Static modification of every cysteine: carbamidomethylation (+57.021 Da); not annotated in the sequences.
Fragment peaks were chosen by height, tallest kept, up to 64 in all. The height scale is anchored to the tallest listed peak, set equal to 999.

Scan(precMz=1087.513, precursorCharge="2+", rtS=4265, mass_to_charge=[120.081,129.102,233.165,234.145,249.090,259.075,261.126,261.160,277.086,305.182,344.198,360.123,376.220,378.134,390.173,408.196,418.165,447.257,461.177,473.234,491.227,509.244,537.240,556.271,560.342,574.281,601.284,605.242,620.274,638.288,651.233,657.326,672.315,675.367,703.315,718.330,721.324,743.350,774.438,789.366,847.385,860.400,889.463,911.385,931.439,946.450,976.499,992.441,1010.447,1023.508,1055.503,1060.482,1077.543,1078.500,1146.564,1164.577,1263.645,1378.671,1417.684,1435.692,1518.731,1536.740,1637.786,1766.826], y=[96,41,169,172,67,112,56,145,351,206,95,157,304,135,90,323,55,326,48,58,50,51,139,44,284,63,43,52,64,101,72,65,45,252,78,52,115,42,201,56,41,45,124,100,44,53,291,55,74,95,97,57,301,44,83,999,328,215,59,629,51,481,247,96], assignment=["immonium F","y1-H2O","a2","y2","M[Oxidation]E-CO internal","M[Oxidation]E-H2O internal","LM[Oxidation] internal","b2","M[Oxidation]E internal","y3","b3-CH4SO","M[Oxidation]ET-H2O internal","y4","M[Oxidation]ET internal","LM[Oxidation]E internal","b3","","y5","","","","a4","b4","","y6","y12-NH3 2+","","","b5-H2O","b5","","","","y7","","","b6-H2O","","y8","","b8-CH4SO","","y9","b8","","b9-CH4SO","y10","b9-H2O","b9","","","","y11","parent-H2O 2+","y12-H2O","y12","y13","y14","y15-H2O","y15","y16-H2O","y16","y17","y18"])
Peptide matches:
#1 FLM[Oxidation]ETTGDVSTSDVDLAAASK [0.99]
Chemical formula: C91H148N22O37S; Bonds covered: 18 of 20; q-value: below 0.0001; Protein: Translation initiation factor IF-2, chloroplastic (KIW84_010146, A0A9D4YJ53); Protein positions: 838-858; Organism: Pisum sativum; Residues the ladder does not order: F1-L2, S20-K21

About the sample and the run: The sample was prepared from Lathyrus oleraceus. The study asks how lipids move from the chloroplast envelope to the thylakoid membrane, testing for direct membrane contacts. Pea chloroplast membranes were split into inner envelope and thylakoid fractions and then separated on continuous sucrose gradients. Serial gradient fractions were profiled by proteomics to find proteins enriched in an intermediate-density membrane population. Pea chloroplasts were lysed, and membranes were separated on discontinuous then continuous sucrose gradients. Fractions were TCA-precipitated, gel-loaded and digested in-gel with trypsin. Peptides were run by nano-LC-MS/MS on a CSH C18 column with an Orbitrap Eclipse and searched with Mascot. Conditions of this sample: material: chloroplast membrane fraction; extract: sucrose gradient membrane fraction, in-gel tryptic digest. Digest: trypsin. The mass spectrometer used for acquisition was Orbitrap Eclipse.